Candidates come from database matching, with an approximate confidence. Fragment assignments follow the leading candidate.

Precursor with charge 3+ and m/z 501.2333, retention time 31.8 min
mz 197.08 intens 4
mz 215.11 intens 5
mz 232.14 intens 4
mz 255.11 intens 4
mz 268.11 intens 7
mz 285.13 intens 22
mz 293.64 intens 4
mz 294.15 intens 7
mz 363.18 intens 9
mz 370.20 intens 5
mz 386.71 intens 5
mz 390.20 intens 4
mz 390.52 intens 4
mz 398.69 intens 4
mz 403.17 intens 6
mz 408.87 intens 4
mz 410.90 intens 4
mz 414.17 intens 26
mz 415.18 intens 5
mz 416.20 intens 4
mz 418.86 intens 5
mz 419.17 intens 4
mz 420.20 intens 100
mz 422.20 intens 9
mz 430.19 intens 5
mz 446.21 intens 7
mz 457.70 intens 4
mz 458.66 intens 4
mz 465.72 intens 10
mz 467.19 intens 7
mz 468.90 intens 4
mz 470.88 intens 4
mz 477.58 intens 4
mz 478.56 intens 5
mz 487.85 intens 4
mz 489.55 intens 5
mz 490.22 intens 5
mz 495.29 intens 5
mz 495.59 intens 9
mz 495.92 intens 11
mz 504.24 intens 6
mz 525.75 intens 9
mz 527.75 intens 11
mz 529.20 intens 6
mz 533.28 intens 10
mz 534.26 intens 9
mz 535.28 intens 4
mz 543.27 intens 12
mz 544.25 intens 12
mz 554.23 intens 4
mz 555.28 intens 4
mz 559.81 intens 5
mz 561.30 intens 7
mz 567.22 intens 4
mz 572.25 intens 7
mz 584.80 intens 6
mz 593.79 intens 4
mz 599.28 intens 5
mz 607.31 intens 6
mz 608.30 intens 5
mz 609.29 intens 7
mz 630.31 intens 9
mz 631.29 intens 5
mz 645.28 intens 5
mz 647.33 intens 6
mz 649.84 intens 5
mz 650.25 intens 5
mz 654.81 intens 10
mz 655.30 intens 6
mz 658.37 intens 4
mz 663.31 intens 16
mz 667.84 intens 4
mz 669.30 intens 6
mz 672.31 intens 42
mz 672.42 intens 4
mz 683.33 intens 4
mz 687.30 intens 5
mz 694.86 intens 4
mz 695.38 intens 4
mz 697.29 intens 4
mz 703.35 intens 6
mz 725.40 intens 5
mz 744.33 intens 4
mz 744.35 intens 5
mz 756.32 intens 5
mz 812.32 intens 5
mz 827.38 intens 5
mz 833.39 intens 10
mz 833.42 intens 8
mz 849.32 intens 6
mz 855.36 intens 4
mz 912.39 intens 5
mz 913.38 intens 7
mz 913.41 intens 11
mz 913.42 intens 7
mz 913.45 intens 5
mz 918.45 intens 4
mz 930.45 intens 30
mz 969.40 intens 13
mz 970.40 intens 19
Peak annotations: y2+ (232.14), y3+ (363.18), y4+ (420.20), y5+ (533.28), y6+ (647.33), y8+ (833.39), y9+ (930.45), y9++ (465.72), y10++ (534.26), y12++ (672.31), b5+ (572.25), b6+ (669.30), b8+ (855.36), b9+ (969.40), y2-NH3+ (215.11), y4-NH3+ (403.17), y6-NH3+ (630.31), y9-NH3+ (913.42), y10-NH3++ (525.75), y11-NH3++ (599.28), y12-H2O++ (663.31), b5-H2O+ (554.23), a5+ (544.25), internal-NIGM (416.20)
What it could be: {"GTEFHPGENIGMGR": "secure"}
Modifications: none
Calculated mass: 1500.6780 Da
Error: +0.1 ppm
Cleavages seen: 9 of 13
Protein's organism: Phocaeicola dorei

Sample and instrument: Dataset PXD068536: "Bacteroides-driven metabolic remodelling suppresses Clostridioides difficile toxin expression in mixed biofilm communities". Species sampled: Phocaeicola dorei CL02T00C15. Conditions of this sample: strain: CL02T00C15; medium: SAB+ broth. Digestion protease: trypsin. Spectra were acquired on timsTOF Pro.